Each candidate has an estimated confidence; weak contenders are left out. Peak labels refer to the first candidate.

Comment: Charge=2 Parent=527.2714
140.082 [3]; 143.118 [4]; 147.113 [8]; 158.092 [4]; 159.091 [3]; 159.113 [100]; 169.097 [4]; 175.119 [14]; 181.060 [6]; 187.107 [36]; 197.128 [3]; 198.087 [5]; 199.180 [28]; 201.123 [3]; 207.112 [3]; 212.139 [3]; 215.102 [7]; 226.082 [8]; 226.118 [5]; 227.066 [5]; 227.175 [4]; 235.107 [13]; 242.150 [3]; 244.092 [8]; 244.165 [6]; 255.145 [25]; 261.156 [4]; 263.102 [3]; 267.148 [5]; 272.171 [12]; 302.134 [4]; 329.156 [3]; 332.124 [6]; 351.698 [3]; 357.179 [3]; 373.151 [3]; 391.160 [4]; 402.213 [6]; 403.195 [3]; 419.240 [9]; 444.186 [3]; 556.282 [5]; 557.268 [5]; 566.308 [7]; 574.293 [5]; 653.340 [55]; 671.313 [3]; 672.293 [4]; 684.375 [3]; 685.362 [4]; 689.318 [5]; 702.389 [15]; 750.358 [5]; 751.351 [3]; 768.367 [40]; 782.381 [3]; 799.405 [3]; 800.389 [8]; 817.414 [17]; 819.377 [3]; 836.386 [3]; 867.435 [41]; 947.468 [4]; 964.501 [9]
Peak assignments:
m/z 158.092: y1-NH3
m/z 159.113: a2
m/z 169.097: b2-H2O
m/z 175.119: y1
m/z 187.107: b2
m/z 207.112: SF-CO internal
m/z 215.102: VD internal
m/z 235.107: SF internal
m/z 255.145: y2-NH3
m/z 272.171: y2
m/z 302.134: VDS internal
m/z 402.213: y3-NH3
m/z 419.240: y3
m/z 566.308: y4
m/z 653.340: y5
m/z 750.358: y6-H2O
m/z 768.367: y6
m/z 867.435: y7
Best candidate: SVVDSFFPR, 0.99
Modifications: none
Error: -0.8 ppm
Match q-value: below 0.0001
Source protein: StAR related lipid transfer domain containing 5 (STARD5, A0A3Q2KSJ2)
Organism: Equus caballus
Order taken from the database: S1-V2

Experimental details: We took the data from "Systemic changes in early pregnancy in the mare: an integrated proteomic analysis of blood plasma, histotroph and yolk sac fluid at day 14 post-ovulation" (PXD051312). Sample from Equus caballus. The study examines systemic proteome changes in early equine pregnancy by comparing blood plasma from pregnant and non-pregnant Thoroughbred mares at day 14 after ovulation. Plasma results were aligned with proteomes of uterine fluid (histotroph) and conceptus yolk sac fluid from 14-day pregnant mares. Protease for the digest: trypsin. Peptides were fragmented with HCD.